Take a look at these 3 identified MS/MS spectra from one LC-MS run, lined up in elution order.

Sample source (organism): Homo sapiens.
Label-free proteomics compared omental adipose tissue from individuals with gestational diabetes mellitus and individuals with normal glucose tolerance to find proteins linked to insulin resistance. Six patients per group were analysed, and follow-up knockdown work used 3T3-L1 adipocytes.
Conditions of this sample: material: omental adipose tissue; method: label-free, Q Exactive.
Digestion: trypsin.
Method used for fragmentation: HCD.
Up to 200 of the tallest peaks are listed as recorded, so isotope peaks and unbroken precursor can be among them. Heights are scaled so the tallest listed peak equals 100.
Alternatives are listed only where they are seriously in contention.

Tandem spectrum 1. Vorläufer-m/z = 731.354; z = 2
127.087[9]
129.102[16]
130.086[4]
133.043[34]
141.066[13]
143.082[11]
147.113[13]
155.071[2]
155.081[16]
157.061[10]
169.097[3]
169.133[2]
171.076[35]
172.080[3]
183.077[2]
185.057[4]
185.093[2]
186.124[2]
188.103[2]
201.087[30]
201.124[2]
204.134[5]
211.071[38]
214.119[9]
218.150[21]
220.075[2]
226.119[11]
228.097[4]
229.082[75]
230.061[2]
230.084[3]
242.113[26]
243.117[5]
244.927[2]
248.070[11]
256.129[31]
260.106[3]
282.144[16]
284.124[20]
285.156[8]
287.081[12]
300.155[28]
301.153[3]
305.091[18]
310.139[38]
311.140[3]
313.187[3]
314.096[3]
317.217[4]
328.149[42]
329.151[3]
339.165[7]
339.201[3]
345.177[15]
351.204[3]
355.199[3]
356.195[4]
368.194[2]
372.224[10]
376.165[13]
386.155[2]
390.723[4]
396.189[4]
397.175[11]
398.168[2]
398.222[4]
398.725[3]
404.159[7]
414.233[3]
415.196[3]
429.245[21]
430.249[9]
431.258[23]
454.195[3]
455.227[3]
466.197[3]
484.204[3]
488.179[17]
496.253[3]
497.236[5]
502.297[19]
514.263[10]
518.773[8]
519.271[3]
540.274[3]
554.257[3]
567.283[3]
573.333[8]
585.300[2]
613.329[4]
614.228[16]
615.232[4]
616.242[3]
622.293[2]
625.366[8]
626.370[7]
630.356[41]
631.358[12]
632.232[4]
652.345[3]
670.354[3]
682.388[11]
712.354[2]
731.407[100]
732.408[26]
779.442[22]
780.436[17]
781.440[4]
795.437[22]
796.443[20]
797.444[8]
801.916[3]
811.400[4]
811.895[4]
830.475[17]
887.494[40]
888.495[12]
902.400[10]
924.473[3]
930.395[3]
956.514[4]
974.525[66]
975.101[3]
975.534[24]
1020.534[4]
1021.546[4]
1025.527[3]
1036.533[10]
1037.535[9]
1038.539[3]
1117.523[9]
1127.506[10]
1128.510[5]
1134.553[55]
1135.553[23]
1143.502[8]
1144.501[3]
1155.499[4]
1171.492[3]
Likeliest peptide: (+42.01)-DAVC(+57.02)SGVTGAANVAK
Confidence: firm, 99%
Calculated mass: 1460.6929 Da | Backbone bonds with an ion: 12 of 14 | Protein's organism: Homo sapiens
Identified fragments: 229.08 -> b2 | 974.53 -> y11 | 1134.55 -> y12 | 328.15 -> b3 | 630.36 -> y7 | 887.49 -> y10 | 310.14 -> b3-H2O | 211.07 -> b2-H2O | 133.04 -> Imm-C(cam) | 201.09 -> a2 | 300.16 -> a3 | 975.53 -> y11+i | 431.26 -> y4 | 1135.55 -> y12+i | 218.15 -> y2 | 502.30 -> y5 | 305.09 -> C(+57.02)SG internal | 830.48 -> y9 | 488.18 -> b4 | 614.23 -> b6-H2O | 129.10 -> y1-H2O | 345.18 -> SGVT internal | 147.11 -> y1 | 287.08 -> C(+57.02)SG-H2O internal | 888.50 -> y10+i | 631.36 -> y7+i | 143.08 -> AA internal | 248.07 -> C(+57.02)S internal | 1117.52 -> y12-NH3 | 214.12 -> NV internal | 573.33 -> y6 | 285.16 -> ANV internal | 404.16 -> VC(+57.02)SG internal | 632.23 -> b6 | 130.09 -> y1-NH3 | 613.33 -> y7-NH3 | 317.22 -> y3 | 615.23 -> b6-H2O+i | 956.51 -> y11-H2O | 230.08 -> b2+i | 329.15 -> b3+i | 311.14 -> b3-H2O+i | 260.11 -> VC(+57.02) internal | 414.23 -> y4-NH3 | 201.12 -> y2-NH3 | 186.12 -> NV-CO internal | 220.08 -> C(+57.02)S-CO internal | 230.06 -> C(+57.02)S-H2O internal

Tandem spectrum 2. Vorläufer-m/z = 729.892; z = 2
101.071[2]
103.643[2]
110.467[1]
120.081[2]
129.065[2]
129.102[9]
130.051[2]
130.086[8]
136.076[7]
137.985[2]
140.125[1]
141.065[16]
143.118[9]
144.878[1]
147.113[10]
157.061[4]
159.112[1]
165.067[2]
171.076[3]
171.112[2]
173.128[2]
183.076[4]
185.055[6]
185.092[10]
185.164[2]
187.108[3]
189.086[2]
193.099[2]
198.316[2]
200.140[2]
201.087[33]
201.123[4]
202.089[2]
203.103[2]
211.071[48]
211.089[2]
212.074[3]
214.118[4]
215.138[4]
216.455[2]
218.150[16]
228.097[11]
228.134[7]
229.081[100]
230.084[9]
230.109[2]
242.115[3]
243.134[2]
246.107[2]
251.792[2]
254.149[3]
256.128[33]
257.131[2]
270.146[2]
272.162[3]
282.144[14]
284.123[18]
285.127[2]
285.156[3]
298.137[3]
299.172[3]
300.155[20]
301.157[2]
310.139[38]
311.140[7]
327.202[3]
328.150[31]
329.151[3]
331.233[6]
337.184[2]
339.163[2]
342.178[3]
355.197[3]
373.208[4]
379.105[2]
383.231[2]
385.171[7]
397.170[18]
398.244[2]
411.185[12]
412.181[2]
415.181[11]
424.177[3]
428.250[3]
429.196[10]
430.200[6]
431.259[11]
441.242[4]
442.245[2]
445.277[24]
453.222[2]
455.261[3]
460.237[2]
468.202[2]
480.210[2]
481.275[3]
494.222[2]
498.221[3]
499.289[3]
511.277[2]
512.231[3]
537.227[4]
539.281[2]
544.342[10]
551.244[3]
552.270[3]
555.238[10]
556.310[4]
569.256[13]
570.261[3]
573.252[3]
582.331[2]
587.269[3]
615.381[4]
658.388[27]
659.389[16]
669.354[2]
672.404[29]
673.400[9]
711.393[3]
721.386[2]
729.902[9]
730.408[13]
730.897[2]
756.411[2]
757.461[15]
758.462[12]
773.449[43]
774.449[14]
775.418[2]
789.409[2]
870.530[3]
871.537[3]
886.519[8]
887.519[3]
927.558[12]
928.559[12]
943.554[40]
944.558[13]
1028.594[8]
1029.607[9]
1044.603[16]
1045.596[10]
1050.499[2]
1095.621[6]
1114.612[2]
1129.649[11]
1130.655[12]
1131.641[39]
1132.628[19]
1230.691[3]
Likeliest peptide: (+42.01)-DAVSTGLTGAVNLAK
Confidence: firm, 99%
Calculated mass: 1457.7726 Da | Backbone bonds with an ion: 13 of 14 | Protein's organism: Homo sapiens
Identified fragments: 229.08 -> b2 | 211.07 -> b2-H2O | 773.45 -> y8 | 943.55 -> y10 | 1131.64 -> y12 | 310.14 -> b3-H2O | 201.09 -> a2 | 328.15 -> b3 | 672.40 -> y7 | 445.28 -> y4 | 300.16 -> a3 | 397.17 -> b4-H2O | 1044.60 -> y11 | 218.15 -> y2 | 774.45 -> y8+i | 944.56 -> y10+i | 228.10 -> STG-H2O internal | 415.18 -> b4 | 544.34 -> y5 | 555.24 -> b6-H2O | 147.11 -> y1 | 230.08 -> b2+i | 129.10 -> y1-H2O | 143.12 -> AV-CO internal | 130.09 -> y1-NH3 | 228.13 -> NL internal | 311.14 -> b3-H2O+i | 331.23 -> y3 | 215.14 -> LT internal | 214.12 -> VN internal | 201.12 -> y2-NH3 | 373.21 -> TGLT internal | 615.38 -> y6 | 342.18 -> GAVN internal | 329.15 -> b3+i | 1230.69 -> y13 | 299.17 -> NLA internal | 327.20 -> VNL internal | 254.15 -> TGL-H2O internal | 212.07 -> b2-H2O+i | 187.11 -> VS internal | 285.16 -> AVN internal | 498.22 -> b5-H2O | 272.16 -> TGL internal | 171.08 -> ST-H2O internal | 573.25 -> b6 | 428.25 -> y4-NH3 | 721.39 -> prec-NH3^2 | 129.07 -> GA internal | 1114.61 -> y12-NH3 | 200.14 -> y2-H2O | 189.09 -> ST internal | 301.16 -> a3+i | 202.09 -> a2+i | 101.07 -> GA-CO internal | 130.05 -> a1 | 246.11 -> STG internal | 171.11 -> AV internal | 159.11 -> VS-CO internal

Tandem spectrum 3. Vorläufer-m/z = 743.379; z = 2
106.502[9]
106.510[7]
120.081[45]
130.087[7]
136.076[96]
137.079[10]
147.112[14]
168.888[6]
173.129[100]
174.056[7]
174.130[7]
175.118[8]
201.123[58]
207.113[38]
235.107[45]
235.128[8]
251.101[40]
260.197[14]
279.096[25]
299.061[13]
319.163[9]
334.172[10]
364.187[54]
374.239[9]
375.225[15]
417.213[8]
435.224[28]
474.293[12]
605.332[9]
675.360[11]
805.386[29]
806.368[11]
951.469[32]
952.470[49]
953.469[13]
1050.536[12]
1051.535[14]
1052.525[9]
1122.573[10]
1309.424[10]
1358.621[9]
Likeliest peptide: SIYAVFESDVN(+0.98)LK
Confidence: firm, 99%
Calculated mass: 1484.7399 Da | Backbone bonds with an ion: 9 of 12 | Protein's organism: Homo sapiens
Identified fragments: 173.13 -> a2 | 136.08 -> Imm-Y | 201.12 -> b2 | 364.19 -> b3 | 952.47 -> y8 | 120.08 -> Imm-F | 235.11 -> YA internal | 207.11 -> YA-CO internal | 805.39 -> y7 | 435.22 -> b4 | 375.23 -> y3 | 260.20 -> y2 | 147.11 -> y1 | 1051.54 -> y9 | 953.47 -> y8+i | 474.29 -> y4 | 1122.57 -> y10 | 137.08 -> Imm-Y+i | 417.21 -> b4-H2O | 130.09 -> y1-NH3 | 174.13 -> a2+i